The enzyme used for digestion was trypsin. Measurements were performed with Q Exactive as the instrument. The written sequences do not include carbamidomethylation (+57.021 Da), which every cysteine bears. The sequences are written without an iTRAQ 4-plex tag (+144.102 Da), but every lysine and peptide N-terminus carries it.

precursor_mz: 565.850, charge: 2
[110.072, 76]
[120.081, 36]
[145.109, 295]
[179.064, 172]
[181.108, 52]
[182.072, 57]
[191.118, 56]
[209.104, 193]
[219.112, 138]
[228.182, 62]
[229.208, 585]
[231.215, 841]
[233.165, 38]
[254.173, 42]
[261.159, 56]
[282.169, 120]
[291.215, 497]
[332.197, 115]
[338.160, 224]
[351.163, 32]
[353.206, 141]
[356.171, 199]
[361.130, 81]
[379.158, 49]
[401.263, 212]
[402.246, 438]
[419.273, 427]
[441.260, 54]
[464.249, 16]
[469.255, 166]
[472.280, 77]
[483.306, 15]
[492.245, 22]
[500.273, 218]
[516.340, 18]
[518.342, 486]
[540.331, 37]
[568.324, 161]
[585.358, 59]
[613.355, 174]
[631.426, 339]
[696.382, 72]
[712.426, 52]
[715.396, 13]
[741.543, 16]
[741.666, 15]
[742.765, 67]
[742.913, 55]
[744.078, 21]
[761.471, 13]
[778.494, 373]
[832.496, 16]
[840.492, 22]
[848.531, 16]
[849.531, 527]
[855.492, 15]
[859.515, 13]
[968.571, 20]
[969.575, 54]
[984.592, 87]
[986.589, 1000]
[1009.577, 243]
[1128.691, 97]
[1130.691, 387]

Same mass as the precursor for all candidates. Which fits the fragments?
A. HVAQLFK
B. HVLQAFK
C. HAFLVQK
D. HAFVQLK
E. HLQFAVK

Candidate C. Looking at matched b and y ions, we get 4 for A, 4 for B, 12 for C, 8 for D and 4 for E.

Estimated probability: 0.99
What each peak is:
110.072  immonium H
120.081  immonium F
145.109  whole tag
254.173  a1
282.169  b1
291.215  y1
332.197  internal AFL
353.206  b2
401.263  y2-H2O
402.246  y2-NH3
419.273  y2
472.280  a3
500.273  b3
518.342  y3
613.355  b4
631.426  y4
712.426  b5
761.471  y5-NH3
778.494  y5
840.492  b6
849.531  y6
1130.691  precursor